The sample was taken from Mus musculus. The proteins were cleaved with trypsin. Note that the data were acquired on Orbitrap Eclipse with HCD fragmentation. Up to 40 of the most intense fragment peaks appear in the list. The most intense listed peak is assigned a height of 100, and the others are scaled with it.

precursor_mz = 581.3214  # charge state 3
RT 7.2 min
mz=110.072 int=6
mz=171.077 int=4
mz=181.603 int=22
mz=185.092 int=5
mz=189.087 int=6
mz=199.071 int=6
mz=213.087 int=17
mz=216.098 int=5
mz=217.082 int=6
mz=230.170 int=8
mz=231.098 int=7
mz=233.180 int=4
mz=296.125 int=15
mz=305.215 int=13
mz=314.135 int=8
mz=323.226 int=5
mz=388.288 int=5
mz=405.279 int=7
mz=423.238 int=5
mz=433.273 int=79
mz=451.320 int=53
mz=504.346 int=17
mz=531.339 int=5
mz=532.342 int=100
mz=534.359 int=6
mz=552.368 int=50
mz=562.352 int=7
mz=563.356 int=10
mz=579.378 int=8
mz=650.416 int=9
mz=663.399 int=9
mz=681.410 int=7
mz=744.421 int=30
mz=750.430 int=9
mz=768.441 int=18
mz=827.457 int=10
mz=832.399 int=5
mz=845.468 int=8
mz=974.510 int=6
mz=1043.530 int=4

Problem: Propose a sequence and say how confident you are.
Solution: (tmtpro)-QVPDTESETK(tmtpro)
Confidence: 0.99

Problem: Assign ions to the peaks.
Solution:
| m/z | ion |
|---|---|
| 451.32 | y1+ +K(tmtpro) |
| 552.37 | y2+ +T |
| 681.41 | y3+ +E |
| 768.44 | y4+ +S |
| 433.27 | b1+ +(tmtpro)-Q |
| 532.34 | b2+ +V |
| 744.42 | b4+ +PD |
| 845.47 | b5+ +T |
| 974.51 | b6+ +E |
| 534.36 | y2-H2O+ |
| 663.40 | y3-H2O+ |
| 750.43 | y4-H2O+ |
| 827.46 | b5-H2O+ |
| 1043.53 | b7-H2O+ |
| 405.28 | a1+ |
| 504.35 | a2+ |
| 185.09 | internal-PD-CO |
| 189.09 | internal-DT-CO |
| 199.07 | internal-DT-H2O |
| 213.09 | internal-PD |
| 217.08 | internal-DT |
| 231.10 | internal-TE |
| 296.13 | internal-PDT-H2O |
| 314.14 | internal-PDT |
| 305.22 | tag ion |